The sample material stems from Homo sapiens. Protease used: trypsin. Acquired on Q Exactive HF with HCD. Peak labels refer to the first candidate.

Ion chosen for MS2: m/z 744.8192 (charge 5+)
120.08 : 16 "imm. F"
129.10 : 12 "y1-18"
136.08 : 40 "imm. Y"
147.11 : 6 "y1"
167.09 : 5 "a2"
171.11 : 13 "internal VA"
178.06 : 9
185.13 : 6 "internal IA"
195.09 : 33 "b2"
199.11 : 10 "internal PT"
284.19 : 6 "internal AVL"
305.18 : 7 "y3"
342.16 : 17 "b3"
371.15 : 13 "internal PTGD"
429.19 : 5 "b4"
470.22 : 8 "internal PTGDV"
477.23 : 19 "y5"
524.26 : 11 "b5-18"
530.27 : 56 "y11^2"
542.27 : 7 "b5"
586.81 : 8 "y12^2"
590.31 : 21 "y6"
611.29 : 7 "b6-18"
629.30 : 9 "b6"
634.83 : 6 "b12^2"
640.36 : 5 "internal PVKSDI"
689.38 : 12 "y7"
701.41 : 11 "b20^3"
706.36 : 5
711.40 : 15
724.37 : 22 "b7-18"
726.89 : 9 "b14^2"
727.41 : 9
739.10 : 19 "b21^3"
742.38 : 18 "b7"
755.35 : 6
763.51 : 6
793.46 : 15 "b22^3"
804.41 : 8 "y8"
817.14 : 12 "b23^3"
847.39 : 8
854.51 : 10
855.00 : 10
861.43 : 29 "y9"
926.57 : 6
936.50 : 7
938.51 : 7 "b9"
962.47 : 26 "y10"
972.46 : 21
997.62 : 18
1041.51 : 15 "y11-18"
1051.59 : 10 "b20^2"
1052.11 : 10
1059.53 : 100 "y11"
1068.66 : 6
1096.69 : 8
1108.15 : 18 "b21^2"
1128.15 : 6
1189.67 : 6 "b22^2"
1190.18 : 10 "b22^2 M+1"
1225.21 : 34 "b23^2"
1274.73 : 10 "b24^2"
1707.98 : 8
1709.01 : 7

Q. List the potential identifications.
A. GHFSISIPVKSDIAPVARLLIYAVLPTGDVIGDSAK [confident, 99%]

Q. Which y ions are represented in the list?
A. y1, y3, y5, y6, y7, y8, y9, y10, y11 and y12.